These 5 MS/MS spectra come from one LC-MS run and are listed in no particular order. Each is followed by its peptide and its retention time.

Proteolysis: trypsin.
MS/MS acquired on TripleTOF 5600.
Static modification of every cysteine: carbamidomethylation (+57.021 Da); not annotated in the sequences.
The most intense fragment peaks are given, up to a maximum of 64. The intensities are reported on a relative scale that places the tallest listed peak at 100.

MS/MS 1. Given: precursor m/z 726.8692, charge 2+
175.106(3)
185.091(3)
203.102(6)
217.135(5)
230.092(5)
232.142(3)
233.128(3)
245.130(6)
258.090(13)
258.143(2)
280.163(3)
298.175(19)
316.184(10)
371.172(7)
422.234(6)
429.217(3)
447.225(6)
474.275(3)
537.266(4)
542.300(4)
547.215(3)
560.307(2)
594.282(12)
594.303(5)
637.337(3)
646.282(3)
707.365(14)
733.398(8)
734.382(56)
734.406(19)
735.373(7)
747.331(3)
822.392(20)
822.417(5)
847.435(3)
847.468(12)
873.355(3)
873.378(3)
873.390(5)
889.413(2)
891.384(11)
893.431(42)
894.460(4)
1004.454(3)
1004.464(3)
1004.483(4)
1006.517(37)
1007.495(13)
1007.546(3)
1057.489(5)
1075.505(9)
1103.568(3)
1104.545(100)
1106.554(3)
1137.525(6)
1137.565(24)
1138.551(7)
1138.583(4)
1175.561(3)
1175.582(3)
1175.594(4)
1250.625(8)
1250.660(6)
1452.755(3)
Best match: TTIMLADLGDFQK - 99%
Matched peaks: 175.106 = a2, 185.091 = b2-H2O, 203.102 = b2, 258.143 = y2-NH3, 298.175 = b3-H2O, 316.184 = b3, 422.234 = y3, 429.217 = b4-H2O, 447.225 = b4, 537.266 = y4, 542.300 = b5-H2O, 560.307 = b5, 594.282 = y5, 707.365 = y6, 822.392 = y7, 893.431 = y8, 1006.517 = y9, 1137.565 = y10, 1250.625 = y11
RT: 16.7 min

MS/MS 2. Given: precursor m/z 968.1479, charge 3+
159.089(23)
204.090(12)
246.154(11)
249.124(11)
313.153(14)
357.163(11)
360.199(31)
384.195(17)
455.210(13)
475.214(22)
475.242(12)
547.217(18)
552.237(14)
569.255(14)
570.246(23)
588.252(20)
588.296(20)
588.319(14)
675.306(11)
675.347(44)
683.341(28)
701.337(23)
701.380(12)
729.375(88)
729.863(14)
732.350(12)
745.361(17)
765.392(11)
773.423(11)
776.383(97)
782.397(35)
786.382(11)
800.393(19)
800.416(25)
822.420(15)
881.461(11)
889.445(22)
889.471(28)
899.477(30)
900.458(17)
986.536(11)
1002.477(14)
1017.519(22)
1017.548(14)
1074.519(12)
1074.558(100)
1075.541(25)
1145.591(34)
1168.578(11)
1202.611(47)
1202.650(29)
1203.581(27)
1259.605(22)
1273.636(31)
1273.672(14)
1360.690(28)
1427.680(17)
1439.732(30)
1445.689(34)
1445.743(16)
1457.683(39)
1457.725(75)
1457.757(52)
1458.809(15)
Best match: AGGSSLDIVVSESGWPSAGAGQLTSIDNAR - 99%
Matched peaks: 246.154 = y2, 313.153 = int PSAG, 360.199 = y3, 570.246 = b7-H2O, 588.252 = b7, 588.319 = y5, 675.347 = y6, 683.341 = b8-H2O, 701.337 = b8, 729.375 = y15++, 776.383 = y7, 782.397 = b9-H2O, 800.416 = b9, 822.420 = y16++, 881.461 = b10-H2O, 889.471 = y8, 899.477 = b10, 1002.477 = y20++, 1017.519 = y9, 1074.558 = y10, 1145.591 = y11, 1202.611 = b13, 1259.605 = b14, 1273.636 = y13, 1360.690 = y14, 1427.680 = b15-H2O, 1439.732 = y15-H2O, 1445.689 = b15, 1457.725 = y15
RT: 17.7 min

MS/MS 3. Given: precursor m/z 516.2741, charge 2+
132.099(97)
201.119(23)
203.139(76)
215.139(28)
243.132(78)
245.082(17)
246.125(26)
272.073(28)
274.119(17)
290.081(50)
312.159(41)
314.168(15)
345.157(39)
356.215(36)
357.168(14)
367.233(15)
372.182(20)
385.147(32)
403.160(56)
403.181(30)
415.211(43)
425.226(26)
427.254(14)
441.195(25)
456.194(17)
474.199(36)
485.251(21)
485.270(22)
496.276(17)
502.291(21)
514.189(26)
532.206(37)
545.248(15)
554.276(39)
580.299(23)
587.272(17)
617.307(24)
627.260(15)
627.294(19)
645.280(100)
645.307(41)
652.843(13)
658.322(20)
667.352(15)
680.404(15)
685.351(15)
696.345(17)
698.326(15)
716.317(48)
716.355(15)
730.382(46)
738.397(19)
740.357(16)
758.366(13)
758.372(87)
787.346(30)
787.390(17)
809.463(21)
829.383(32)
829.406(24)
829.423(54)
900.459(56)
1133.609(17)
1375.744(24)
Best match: IEIECIAAL - 99%
Matched peaks: 132.099 = y1, 203.139 = y2, 215.139 = a2, 243.132 = b2, 345.157 = int CIA, 356.215 = b3, 403.160 = int IEC, 474.199 = int ECIA, 485.270 = b4, 532.206 = int EIEC, 645.280 = b5, 658.322 = y6-H2O, 740.357 = b6-H2O, 758.372 = b6, 829.406 = b7, 900.459 = b8
RT: 17.6 min

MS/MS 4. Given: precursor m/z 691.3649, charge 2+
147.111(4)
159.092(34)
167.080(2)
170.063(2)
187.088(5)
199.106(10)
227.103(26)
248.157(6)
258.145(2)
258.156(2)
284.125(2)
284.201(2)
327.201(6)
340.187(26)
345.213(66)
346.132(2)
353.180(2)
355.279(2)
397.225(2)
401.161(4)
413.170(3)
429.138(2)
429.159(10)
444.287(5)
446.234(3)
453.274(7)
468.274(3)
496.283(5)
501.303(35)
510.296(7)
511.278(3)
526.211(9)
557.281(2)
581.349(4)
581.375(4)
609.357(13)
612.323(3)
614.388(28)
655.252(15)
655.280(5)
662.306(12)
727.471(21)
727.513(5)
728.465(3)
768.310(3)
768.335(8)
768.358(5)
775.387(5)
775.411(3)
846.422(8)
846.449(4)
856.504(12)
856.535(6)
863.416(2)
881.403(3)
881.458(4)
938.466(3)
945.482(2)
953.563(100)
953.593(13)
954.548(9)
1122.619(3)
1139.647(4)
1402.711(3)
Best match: [-17.0265]-QMWPELIGVPTK - 99%
Matched peaks: 147.111 = y1, 159.092 = W immonium, 199.106 = int PT, 227.103 = int PE, 248.157 = y2, 327.201 = y3-H2O, 340.187 = int PEL, 345.213 = y3, 401.161 = a3, 429.159 = b3, 444.287 = y4, 501.303 = y5, 526.211 = b4, 609.357 = int PELIGV, 614.388 = y6, 655.252 = b5, 727.471 = y7, 768.335 = b6, 856.504 = y8, 863.416 = b7-H2O, 953.563 = y9, 1122.619 = y10-NH3, 1139.647 = y10
RT: 20.4 min

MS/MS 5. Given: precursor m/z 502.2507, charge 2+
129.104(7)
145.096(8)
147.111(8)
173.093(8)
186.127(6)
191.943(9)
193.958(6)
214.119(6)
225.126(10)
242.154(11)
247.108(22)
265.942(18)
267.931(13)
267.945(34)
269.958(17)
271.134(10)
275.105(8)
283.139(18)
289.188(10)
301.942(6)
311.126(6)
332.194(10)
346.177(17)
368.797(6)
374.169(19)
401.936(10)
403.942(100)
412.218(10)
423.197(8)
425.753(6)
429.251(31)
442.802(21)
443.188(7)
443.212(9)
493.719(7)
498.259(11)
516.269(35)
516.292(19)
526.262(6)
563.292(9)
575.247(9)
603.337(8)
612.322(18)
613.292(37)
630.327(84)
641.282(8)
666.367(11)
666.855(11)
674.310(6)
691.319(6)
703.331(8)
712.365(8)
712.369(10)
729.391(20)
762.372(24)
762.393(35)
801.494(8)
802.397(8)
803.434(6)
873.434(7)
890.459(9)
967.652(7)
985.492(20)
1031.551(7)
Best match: [-17.0265]-QYVNSPNAK - 90%
Matched peaks: 129.104 = y1-H2O, 147.111 = y1, 247.108 = a2, 275.105 = b2, 283.139 = int PNA, 332.194 = y3, 346.177 = a3, 374.169 = b3, 412.218 = y4-NH3, 429.251 = y4, 498.259 = y5-H2O, 516.269 = y5, 575.247 = b5, 613.292 = y6-NH3, 630.327 = y6, 712.365 = y7-NH3, 729.391 = y7
RT: 7.2 min